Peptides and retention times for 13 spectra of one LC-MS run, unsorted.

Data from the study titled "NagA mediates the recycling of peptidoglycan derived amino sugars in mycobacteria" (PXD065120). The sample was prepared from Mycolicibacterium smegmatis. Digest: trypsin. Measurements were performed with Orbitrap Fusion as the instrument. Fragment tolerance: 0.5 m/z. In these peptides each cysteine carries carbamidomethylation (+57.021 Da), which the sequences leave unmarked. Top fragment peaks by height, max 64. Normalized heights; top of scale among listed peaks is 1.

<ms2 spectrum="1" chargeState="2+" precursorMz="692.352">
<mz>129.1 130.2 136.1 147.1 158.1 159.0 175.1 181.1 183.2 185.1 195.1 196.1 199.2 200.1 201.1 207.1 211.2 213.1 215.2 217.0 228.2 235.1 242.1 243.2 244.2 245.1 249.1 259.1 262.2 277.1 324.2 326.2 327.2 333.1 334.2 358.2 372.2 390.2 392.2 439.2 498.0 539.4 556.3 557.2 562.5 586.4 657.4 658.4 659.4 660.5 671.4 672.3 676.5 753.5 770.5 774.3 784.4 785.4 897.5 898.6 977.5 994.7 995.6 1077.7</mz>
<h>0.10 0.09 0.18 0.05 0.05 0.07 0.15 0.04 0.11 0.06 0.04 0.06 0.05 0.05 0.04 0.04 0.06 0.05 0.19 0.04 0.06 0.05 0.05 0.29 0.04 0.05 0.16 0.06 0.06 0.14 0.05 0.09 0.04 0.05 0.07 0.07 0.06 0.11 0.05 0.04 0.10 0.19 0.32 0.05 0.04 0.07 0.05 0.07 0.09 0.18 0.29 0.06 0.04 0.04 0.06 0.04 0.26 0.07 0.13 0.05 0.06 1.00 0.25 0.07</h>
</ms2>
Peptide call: LEM(+15.99)PLIDFFSR
Estimated confidence: high
Other candidates: none found
Assigned peaks: y_8 = 994.7, y_4 = 556.3, y_5 = 671.4, b_2 = 243.2, y_6 = 784.4, y_8 isotope = 995.6, a_2 = 215.2, y_4-NH3 = 539.4, y_1 = 175.1, y_7 = 897.5, b_3 = 390.2, y_8^2+ = 498.0, y_6 isotope = 785.4, y_5 isotope = 672.3, y_2 = 262.2, y_8-NH3 = 977.5, b_3-H2O = 372.2, y_4 isotope = 557.2, y_2-NH3 = 245.1, y_1-NH3 = 158.1, y_7 isotope = 898.6, y_3-NH3 = 392.2
Retention time: 101.8 min

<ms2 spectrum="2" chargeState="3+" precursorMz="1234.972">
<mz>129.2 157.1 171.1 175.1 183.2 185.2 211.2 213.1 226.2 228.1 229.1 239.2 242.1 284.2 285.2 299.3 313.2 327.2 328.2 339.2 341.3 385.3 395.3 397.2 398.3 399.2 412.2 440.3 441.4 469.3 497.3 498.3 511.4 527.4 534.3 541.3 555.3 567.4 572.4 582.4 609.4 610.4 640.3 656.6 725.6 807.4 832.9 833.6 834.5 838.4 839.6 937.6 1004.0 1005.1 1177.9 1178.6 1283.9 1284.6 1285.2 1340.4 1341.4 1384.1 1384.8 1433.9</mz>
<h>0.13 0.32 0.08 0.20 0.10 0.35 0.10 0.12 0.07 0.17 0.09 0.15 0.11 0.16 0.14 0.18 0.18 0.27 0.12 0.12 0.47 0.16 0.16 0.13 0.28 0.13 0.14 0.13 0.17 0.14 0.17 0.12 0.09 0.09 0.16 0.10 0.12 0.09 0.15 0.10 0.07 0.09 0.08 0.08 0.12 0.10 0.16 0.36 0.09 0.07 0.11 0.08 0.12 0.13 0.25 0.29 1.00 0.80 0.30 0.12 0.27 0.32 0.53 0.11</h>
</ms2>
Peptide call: AIVGVGIDLVSIPDFAEQVDRPGTVFAETFTPGER
Estimated confidence: high
Other candidates: none found
Assigned peaks: y_23^2+ = 1283.9, b_4 = 341.3, b_2 = 185.2, y_25^2+ or b_27^2+ = 1384.1, a_2 or y_1-H2O = 157.1, y_21^2+ = 1177.9, y_1 = 175.1, a_4 = 313.2, b_6 = 497.3, b_3 = 284.2, b_5 = 440.3, y_18^2+ = 1004.0, b_8 = 725.6, y_24^2+ or b_26-NH3^2+ = 1340.4, y_7 = 807.4, y_5-H2O = 541.3, a_7 = 582.4, b_7 = 610.4, b_4^2+ = 171.1, b_10 = 937.6, b_9 = 838.4
Retention time: 107.1 min

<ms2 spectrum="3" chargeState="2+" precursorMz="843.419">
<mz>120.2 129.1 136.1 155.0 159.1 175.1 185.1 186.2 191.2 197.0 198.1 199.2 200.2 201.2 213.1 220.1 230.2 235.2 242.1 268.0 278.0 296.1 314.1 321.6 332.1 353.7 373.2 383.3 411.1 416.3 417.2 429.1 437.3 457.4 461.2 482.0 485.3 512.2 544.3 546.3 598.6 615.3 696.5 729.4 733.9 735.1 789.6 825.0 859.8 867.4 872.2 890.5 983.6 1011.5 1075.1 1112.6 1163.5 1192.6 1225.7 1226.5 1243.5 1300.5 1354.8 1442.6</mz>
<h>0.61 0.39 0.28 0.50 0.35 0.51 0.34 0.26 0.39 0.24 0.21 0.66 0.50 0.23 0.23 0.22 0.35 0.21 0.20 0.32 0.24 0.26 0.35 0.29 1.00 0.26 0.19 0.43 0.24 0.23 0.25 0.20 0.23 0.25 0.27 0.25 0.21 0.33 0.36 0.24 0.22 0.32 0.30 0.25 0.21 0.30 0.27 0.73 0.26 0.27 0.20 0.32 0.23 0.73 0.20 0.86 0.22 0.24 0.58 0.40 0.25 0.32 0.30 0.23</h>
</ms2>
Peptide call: M(+15.99)ALELTWEALEHAR
Estimated confidence: high
Other candidates: none found
Assigned peaks: b_3 = 332.1, y_9 = 1112.6, y_8 = 1011.5, a_1 = 120.2, y_10 = 1225.7, y_1 = 175.1, y_3 = 383.3, y_10 isotope = 1226.5, a_2 = 191.2, b_3-H2O = 314.1, imm(W) = 159.1, y_4 = 512.2, y_11 = 1354.8, y_6 = 696.5, b_4 = 461.2, a_5 = 546.3
Retention time: 77.3 min

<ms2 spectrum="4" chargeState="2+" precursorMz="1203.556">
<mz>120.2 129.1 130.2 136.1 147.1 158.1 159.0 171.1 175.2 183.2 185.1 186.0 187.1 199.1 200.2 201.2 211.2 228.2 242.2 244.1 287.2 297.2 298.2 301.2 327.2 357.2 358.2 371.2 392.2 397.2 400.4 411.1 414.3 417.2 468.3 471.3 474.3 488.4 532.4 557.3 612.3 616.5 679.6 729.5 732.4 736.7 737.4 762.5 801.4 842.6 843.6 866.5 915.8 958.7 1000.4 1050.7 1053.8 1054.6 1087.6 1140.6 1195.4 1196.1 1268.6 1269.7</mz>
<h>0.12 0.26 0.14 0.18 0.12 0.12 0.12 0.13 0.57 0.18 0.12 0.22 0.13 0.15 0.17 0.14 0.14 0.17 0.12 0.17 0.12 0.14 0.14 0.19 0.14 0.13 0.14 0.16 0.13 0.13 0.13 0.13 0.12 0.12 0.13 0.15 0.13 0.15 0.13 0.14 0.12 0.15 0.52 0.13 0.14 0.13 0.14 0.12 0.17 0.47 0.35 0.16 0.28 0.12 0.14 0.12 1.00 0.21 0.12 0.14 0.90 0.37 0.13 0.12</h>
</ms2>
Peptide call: NADFEVEEDRDEDLLQALER
Estimated confidence: high
Other candidates: none found
Assigned peaks: y_17^2+ = 1053.8, y_1 = 175.2, y_11^2+ = 679.6, y_7 = 842.6, y_15^2+ = 915.8, b_2 = 186.0, b_3 = 301.2, y_13^2+ = 801.4, y_4-NH3 = 471.3, y_5 = 616.5, y_4 = 488.4, y_6 = 729.5, y_3 = 417.2, y_2-NH3 = 287.2, imm(F) = 120.2, a_2 or y_1-NH3 = 158.1
Retention time: 89.6 min

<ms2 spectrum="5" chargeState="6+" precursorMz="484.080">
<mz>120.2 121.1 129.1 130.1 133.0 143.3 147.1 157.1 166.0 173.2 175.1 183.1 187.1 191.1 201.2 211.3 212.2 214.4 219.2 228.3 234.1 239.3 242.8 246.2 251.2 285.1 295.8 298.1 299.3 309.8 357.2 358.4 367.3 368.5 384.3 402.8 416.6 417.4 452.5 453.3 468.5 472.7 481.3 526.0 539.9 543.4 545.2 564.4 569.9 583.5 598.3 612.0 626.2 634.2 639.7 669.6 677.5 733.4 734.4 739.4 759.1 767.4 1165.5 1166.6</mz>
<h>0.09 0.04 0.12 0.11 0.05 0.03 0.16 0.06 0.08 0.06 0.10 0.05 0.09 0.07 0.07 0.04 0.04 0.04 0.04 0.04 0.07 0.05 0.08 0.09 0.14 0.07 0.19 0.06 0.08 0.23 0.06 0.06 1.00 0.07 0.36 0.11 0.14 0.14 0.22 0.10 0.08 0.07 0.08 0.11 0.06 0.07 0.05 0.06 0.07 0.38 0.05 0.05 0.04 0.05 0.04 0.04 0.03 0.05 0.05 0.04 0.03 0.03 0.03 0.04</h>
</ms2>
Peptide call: RAVGPHDVAFDIHFAGICHSDIHTVK
Estimated confidence: high
Other candidates: none found
Assigned peaks: b_7^2+ = 367.3, b_11^2+ = 583.5, b_4 = 384.3, b_6^2+ = 309.8, b_9^2+ = 452.5, y_1 = 147.1, b_8^2+ = 416.6, a_1 or y_1-H2O = 129.1, b_10^2+ = 526.0, y_2 = 246.2, imm(F) = 120.2, a_3 or y_5^2+ = 299.3, y_4^2+ = 242.8, b_5 = 481.3, b_7 = 733.4, b_11 = 1165.5
Retention time: 50.7 min

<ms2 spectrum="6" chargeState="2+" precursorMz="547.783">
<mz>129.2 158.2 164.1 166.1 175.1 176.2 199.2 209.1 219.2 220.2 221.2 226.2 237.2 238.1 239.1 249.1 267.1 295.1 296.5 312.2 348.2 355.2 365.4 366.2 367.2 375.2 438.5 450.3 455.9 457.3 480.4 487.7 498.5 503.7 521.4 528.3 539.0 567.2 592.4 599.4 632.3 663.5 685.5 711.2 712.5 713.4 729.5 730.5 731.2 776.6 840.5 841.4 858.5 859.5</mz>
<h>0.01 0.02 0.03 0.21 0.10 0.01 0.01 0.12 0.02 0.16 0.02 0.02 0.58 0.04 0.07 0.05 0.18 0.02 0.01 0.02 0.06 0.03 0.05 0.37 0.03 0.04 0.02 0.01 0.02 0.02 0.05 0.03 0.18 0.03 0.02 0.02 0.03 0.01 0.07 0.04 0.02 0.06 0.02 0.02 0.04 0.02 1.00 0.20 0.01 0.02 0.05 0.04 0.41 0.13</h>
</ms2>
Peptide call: VHEPQETVR
Estimated confidence: high
Other candidates: none found
Assigned peaks: y_6 = 729.5, b_2 = 237.2, y_7 = 858.5, b_3 = 366.2, y_6 isotope = 730.5, y_8^2+ = 498.5, b_2-NH3 = 220.2, y_7 isotope = 859.5, a_2 = 209.1, y_1 = 175.1, b_3-H2O = 348.2, y_7-H2O = 840.5, y_6^2+ = 365.4, y_3 = 375.2, y_6-NH3 = 712.5, b_3 isotope = 367.2, precursor-H2O^2+ = 539.0, b_2-H2O = 219.2, y_5 = 632.3, y_6-NH3 isotope = 713.4
Retention time: 20.0 min

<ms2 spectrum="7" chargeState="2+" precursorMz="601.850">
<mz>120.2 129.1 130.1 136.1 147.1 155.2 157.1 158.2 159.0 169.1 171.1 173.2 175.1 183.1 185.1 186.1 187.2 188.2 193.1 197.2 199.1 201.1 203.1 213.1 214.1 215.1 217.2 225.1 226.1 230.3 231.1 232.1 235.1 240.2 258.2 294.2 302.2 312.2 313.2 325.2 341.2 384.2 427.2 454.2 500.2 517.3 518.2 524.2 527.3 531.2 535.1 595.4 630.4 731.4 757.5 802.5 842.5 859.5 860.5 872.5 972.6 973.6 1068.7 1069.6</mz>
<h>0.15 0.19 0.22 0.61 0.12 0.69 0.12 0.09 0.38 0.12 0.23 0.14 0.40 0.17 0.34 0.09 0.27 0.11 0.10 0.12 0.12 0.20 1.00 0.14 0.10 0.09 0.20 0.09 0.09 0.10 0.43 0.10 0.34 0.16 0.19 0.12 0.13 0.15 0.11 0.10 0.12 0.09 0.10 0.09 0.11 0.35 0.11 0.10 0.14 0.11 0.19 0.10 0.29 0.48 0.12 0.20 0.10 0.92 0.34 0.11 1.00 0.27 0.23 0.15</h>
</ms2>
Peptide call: VMLGATITQLR
Estimated confidence: high
Other candidates: none found
Assigned peaks: y_9 = 972.6, a_2 = 203.1, y_8 = 859.5, y_6 = 731.4, b_2 = 231.1, y_1 = 175.1, y_4 = 517.3, y_8 isotope = 860.5, y_5 = 630.4, y_9 isotope = 973.6, y_7 = 802.5, b_2-H2O = 213.1, y_1-H2O = 157.1, y_4 isotope = 518.2, y_8-NH3 = 842.5, b_5-H2O = 454.2
Retention time: 63.2 min

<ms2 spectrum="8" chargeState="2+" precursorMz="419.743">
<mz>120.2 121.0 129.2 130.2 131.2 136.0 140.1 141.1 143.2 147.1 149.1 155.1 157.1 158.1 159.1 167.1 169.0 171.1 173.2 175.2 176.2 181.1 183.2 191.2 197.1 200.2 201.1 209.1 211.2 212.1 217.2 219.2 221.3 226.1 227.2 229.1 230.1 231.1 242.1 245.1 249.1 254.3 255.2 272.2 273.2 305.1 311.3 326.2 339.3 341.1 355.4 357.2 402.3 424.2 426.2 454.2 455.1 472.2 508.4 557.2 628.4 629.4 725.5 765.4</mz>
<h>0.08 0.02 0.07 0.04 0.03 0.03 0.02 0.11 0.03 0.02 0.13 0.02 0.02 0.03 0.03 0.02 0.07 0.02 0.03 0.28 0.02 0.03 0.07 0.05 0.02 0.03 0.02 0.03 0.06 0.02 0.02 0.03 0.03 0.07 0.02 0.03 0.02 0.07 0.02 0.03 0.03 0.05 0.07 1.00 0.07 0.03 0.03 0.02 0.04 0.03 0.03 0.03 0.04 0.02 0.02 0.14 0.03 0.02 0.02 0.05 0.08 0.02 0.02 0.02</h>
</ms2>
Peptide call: LPAGIDPR
Estimated confidence: high
Other candidates: none found
Assigned peaks: y_2 = 272.2, y_1 = 175.2, y_6 = 628.4, y_2-NH3 = 255.2, a_2 = 183.2, b_2 = 211.2, b_4 = 339.3, y_1-NH3 = 158.1, y_6 isotope = 629.4
Retention time: 34.5 min

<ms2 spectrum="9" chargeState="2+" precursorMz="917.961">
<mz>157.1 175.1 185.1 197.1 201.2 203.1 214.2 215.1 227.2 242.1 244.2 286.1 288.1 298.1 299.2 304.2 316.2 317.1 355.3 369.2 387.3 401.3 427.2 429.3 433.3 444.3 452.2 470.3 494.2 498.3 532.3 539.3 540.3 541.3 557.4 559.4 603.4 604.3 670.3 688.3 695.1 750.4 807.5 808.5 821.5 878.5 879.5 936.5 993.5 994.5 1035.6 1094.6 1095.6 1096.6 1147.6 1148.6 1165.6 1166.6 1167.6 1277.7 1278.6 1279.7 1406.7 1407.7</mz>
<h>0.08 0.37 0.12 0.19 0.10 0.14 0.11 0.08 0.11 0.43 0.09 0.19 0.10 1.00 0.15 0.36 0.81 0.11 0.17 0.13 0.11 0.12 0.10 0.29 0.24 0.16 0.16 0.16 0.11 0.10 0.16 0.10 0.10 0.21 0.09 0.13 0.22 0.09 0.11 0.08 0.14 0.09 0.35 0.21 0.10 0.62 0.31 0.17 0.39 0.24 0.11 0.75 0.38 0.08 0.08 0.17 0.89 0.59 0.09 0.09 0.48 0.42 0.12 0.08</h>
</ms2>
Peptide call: DSLLQLATDAGFAVEER
Estimated confidence: high
Other candidates: none found
Assigned peaks: b_3-H2O = 298.1, y_11 = 1165.6, b_3 = 316.2, y_10 = 1094.6, y_8 = 878.5, y_11 isotope = 1166.6, y_12 = 1278.6, y_12 isotope = 1279.7, y_9 = 993.5, y_10 isotope = 1095.6, a_2 or y_1 = 175.1, y_2 = 304.2, y_7 = 807.5, y_8 isotope = 879.5, b_4 = 429.3, y_3 = 433.3, y_9 isotope = 994.5, y_5 = 603.4, y_7 isotope = 808.5, y_2-H2O = 286.1, y_11-NH3 = 1148.6, y_4 = 532.3, b_2 = 203.1, y_13 = 1406.7, b_2-H2O = 185.1, a_4 = 401.3, b_6 = 670.3, a_3 = 288.1, b_5-H2O = 539.3, b_5 = 557.4, y_6 = 750.4, y_5 isotope = 604.3, y_11-H2O = 1147.6, y_13 isotope = 1407.7, y_1-H2O = 157.1
Retention time: 106.9 min

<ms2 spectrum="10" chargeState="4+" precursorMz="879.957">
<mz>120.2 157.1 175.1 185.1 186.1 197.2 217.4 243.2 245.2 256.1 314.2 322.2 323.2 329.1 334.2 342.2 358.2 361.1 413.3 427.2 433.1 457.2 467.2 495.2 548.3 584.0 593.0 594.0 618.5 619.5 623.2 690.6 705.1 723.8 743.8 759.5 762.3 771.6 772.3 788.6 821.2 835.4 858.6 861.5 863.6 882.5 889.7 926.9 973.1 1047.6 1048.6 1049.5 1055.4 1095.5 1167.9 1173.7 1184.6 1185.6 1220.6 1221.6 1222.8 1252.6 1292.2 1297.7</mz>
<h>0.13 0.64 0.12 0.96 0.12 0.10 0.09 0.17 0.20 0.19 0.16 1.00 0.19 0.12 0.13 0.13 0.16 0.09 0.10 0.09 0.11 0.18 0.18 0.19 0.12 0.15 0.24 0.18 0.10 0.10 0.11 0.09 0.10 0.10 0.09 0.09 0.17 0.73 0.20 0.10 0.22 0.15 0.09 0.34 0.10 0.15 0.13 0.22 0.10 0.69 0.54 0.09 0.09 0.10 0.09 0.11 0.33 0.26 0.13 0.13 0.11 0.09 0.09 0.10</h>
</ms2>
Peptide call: LAAGGGVDVPVHVDAASGGFVVPFIHPDLVWDFR
Estimated confidence: high
Other candidates: none found
Assigned peaks: y_2 = 322.2, b_2 = 185.1, y_12^2+ = 771.6, y_8 = 1047.6, a_2 or y_1-H2O = 157.1, y_8 isotope = 1048.6, y_23^3+ = 861.5, y_9 = 1184.6, y_9 isotope = 1185.6, y_9^2+ = 593.0, b_3 = 256.1, y_6 = 835.4, a_5 = 342.2, imm(F) = 120.2, b_20^2+ = 889.7, y_1 = 175.1, y_10 = 1297.7, b_6 = 427.2
Retention time: 105.7 min

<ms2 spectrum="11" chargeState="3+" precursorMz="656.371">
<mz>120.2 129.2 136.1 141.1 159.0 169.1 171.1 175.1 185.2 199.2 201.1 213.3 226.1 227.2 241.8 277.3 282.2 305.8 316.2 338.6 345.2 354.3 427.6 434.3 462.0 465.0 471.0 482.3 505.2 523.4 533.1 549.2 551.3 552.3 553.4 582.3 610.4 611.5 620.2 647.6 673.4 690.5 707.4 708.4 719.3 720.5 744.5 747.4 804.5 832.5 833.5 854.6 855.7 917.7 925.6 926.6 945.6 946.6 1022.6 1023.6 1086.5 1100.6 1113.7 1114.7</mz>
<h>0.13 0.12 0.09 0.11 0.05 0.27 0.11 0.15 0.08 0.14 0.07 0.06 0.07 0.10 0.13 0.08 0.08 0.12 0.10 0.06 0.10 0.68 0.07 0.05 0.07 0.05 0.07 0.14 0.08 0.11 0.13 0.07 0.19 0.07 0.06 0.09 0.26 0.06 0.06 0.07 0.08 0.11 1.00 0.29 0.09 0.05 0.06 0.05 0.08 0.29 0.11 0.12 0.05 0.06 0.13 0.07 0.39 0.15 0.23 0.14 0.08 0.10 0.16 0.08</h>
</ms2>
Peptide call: VVNTHPALLPAFPGAHAVR
Estimated confidence: high
Other candidates: none found
Assigned peaks: y_7 = 707.4, y_7^2+ = 354.3, b_9 = 945.6, b_8 = 832.5, y_7 isotope = 708.4, y_6 = 610.4, y_10 = 1022.6, b_5 = 551.3, b_11 = 1113.7, b_9 isotope = 946.6, y_1 = 175.1, y_4 = 482.3, y_10 isotope = 1023.6, b_2 = 199.2, imm(F) = 120.2, y_9 = 925.6, y_4^2+ = 241.8, y_8 = 854.6, y_6^2+ = 305.8, b_8 isotope = 833.5, a_5 = 523.4, y_7-NH3 = 690.5, a_2 = 171.1, y_3 = 345.2, b_7 = 719.3, a_8 = 804.5, y_5^2+ = 277.3, b_11 isotope = 1114.7, b_5 isotope = 552.3, y_9 isotope = 926.6, y_6 isotope = 611.5, y_8 isotope = 855.7
Retention time: 50.3 min

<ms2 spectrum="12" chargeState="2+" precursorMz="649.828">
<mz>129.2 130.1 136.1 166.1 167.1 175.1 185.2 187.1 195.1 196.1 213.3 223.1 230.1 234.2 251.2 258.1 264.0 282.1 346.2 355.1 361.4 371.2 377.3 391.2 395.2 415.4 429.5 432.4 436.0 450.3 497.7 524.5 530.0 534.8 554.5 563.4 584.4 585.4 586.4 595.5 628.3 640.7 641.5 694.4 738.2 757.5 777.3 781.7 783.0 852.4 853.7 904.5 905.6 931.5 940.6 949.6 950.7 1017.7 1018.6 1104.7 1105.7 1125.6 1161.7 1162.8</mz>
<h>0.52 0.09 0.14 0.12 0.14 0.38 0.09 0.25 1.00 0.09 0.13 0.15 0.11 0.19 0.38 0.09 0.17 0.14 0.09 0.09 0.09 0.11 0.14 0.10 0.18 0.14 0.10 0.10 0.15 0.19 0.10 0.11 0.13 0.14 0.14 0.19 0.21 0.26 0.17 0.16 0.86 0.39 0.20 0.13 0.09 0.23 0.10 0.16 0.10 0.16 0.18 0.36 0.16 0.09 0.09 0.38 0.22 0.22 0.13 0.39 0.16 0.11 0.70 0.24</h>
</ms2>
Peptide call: HGSLFEPVAGER
Estimated confidence: high
Other candidates: none found
Assigned peaks: b_2 = 195.1, y_6 = 628.3, y_11 = 1161.7, y_10 = 1104.7, precursor-H2O^2+ = 640.7, y_1 = 175.1, y_8 = 904.5, y_11 isotope = 1162.8, y_7 = 757.5, y_9 = 1017.7, b_4 = 395.2, y_10 isotope = 1105.7, y_8 isotope = 905.6, b_4-H2O = 377.3, a_2 = 167.1, b_3 = 282.1, y_9 isotope = 1018.6, y_4 = 432.4, y_3 = 361.4
Retention time: 35.8 min

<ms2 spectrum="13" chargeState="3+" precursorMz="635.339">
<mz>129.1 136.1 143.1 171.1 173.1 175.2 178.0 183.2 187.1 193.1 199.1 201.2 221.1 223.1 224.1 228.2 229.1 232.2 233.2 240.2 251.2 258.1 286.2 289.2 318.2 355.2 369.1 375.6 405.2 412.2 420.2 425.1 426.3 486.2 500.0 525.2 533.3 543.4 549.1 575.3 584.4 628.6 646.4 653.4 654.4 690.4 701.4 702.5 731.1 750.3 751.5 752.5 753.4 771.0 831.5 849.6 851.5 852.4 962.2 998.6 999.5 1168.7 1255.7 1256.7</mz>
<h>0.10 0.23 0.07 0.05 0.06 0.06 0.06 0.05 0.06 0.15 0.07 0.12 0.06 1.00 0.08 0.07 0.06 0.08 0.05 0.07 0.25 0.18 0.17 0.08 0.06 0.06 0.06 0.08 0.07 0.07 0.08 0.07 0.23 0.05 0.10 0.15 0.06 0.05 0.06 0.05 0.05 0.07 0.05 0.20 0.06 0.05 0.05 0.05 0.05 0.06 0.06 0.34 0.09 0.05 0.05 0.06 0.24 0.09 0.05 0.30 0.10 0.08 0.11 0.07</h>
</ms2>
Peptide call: SYIDGLSGLFVVQVGHGR
Estimated confidence: high
Other candidates: none found
Assigned peaks: a_2 = 223.1, y_7 = 752.5, y_9 = 998.6, b_2 = 251.2, y_8 = 851.5, y_4 = 426.3, imm(Y) = 136.1, y_6 = 653.4, y_5 = 525.2, y_12 = 1255.7, y_9 isotope = 999.5, y_9^2+ = 500.0, y_8 isotope = 852.4, y_7 isotope = 753.4, y_2 = 232.2, y_11 = 1168.7, y_12 isotope = 1256.7, y_12^2+ = 628.6, y_6 isotope = 654.4, y_1 = 175.2, y_15^2+ = 771.0, b_13^2+ = 690.4
Retention time: 96.1 min